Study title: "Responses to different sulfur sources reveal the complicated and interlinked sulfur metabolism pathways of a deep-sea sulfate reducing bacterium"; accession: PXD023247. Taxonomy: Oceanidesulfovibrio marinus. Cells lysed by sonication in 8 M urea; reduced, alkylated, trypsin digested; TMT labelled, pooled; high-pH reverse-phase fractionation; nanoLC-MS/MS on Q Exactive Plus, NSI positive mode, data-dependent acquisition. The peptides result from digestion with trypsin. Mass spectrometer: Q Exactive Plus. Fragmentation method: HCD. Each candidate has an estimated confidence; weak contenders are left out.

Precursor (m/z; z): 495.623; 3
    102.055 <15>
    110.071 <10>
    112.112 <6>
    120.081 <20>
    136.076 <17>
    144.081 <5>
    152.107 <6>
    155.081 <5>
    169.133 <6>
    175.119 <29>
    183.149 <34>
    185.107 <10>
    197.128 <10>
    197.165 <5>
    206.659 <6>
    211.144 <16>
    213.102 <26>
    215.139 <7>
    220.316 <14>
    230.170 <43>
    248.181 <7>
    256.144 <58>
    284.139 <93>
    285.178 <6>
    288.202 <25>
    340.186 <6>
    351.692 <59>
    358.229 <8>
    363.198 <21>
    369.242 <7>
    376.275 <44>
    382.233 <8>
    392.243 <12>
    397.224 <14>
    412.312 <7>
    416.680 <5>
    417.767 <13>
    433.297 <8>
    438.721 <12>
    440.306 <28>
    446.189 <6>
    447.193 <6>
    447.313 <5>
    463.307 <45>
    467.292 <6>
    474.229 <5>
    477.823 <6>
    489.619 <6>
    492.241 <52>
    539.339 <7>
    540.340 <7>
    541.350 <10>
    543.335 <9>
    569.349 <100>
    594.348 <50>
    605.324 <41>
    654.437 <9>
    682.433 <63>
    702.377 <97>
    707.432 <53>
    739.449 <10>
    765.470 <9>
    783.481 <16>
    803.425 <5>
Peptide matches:
1. (+229.16)-PIELTPLESTR, 99%
Intensity explained: 51% | Cleavages seen: 8 of 10 | Protein match: Probable cytosol aminopeptidase (pepA, A0ABX6NJZ2) | Residues: 2-12 | Protein's organism: Oceanidesulfovibrio marinus | Order taken from the database: P1-I2, S9-T10
Fragment annotation:
    102.055 <15> Imm-E
    110.071 <10> ?
    112.112 <6> ?
    120.081 <20> ?
    136.076 <17> ?
    144.081 <5> ?
    152.107 <6> ?
    155.081 <5> ?
    169.133 <6> ?
    175.119 <29> y1+
    183.149 <34> internal PL-CO
    185.107 <10> ?
    197.128 <10> internal LT-H2O
    197.165 <5> ?
    206.659 <6> ?
    211.144 <16> internal PL
    213.102 <26> ?
    215.139 <7> internal LT
    220.316 <14> ?
    230.170 <43> intact tag
    248.181 <7> ?
    256.144 <58> ?
    284.139 <93> ?
    285.178 <6> ?
    288.202 <25> ?
    340.186 <6> internal PLE
    351.692 <59> y6++
    358.229 <8> ?
    363.198 <21> y3+
    369.242 <7> ?
    376.275 <44> ?
    382.233 <8> ?
    392.243 <12> ?
    397.224 <14> ?
    412.312 <7> a2+
    416.680 <5> ?
    417.767 <13> ?
    433.297 <8> ?
    438.721 <12> ?
    440.306 <28> b2+
    446.189 <6> ?
    447.193 <6> ?
    447.313 <5> ?
    463.307 <45> ?
    467.292 <6> ?
    474.229 <5> y4-H2O+
    477.823 <6> ?
    489.619 <6> parent-H2O+++
    492.241 <52> y4+
    539.339 <7> ?
    540.340 <7> ?
    541.350 <10> a3+
    543.335 <9> ?
    569.349 <100> b3+
    594.348 <50> ?
    605.324 <41> y5+
    654.437 <9> a4+
    682.433 <63> b4+
    702.377 <97> y6+
    707.432 <53> ?
    739.449 <10> ?
    765.470 <9> b5-H2O+
    783.481 <16> b5+
    803.425 <5> y7+